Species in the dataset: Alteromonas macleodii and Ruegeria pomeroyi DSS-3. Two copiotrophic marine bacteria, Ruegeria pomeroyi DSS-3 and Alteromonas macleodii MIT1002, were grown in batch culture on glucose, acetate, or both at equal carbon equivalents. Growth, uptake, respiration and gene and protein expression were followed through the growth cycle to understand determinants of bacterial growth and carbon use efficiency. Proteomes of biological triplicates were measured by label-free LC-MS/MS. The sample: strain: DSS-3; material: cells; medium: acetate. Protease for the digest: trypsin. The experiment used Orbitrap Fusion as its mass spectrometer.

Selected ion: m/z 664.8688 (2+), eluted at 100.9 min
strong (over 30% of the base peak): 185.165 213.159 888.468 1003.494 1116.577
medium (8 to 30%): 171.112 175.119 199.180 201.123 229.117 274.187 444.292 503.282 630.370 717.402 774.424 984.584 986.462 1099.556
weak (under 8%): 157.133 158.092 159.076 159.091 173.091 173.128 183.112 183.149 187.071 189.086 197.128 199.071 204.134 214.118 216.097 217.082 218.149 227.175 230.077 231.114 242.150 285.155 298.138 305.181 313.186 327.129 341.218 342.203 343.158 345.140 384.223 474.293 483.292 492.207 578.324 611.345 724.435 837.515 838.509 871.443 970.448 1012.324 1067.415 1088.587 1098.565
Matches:
#1 VILDNGSWGLVR (0.99)
PTMs: none
Calculated monoisotopic mass: 1327.7248 Da
Bond coverage: 9 of 11
Protein: Phosphomannomutase/phosphoglucomutase (algC, Q5LUV6)
Protein's organism: Ruegeria pomeroyi
Precursor neutral mass: 1327.723 Da
Ions assigned:
y1-NH3	158.092
immonium W	159.091
GL internal	171.112
y1	175.119
a2	185.165
IL-CO internal	199.180
LD-CO internal	201.123
b2	213.159
IL internal	227.175
LD internal	229.117
DN internal	230.077
y2	274.187
ILD internal	342.203
LDN internal	343.158
y4	444.292
y5	630.370
y6	717.402
y7	774.424
y8-NH3	871.443
y8	888.468
y9-NH3	986.462
y9	1003.494
y10-H2O	1098.565
y10-NH3	1099.556
y10	1116.577
Probably mixed in: DTQFILHDVLK/2 at m/z 664.86, with b2 217.082, b3 345.140, y4 474.293, b4 492.207, y6 724.435, y7 837.515, y8 984.584